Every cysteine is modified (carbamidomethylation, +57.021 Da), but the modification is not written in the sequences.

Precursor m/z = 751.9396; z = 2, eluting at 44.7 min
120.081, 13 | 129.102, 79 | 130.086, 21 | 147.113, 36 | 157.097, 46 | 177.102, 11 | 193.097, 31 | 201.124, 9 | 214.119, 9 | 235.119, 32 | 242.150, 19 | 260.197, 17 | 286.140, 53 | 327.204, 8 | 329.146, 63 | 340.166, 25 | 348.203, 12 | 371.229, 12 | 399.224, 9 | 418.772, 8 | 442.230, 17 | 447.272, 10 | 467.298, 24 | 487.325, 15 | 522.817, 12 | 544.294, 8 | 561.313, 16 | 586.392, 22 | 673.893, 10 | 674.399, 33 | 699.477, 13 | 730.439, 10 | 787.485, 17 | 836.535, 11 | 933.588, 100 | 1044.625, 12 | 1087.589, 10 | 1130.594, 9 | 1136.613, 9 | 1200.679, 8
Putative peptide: [+43.0058]-IGDLQPHIVNLLK
P(correct): 90%
Modifications: carbamylation on the N-terminus
Elemental formula: C68H115N19O19
Calculated monoisotopic mass: 1501.8617 Da
Precursor mass error: +2.0 ppm
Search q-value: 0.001
Residues whose order the peaks leave open: none
Peak labels: {"933.588": "y(8)", "129.102": "a(1)", "329.146": "b(3)", "286.140": "int. GDL", "157.097": "b(1)", "147.113": "y(1)", "674.399": "int. PHIVNL", "235.119": "int. PH", "467.298": "y(8)++", "586.392": "y(5)", "130.086": "y(1)-NH3", "242.150": "int. LQ", "260.197": "y(2)", "442.230": "b(4)", "561.313": "int. PHIVN", "487.325": "y(4)", "699.477": "y(6)", "1044.625": "y(9)-NH3", "522.817": "y(9)-NH3++", "348.203": "int. PHI", "836.535": "y(7)", "447.272": "int. PHIV", "673.893": "y(12)++", "214.119": "b(2)", "1130.594": "b(10)", "418.772": "y(7)++", "327.204": "int. IVN"}

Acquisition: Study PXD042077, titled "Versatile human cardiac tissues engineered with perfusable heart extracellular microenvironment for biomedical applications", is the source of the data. The sample material stems from Sus scrofa domesticus. The sample: material: decellularized heart extracellular matrix hydrogel. Protease for the digest: trypsin. The fragmentation method was HCD, and the measurements were made on Q Exactive HF.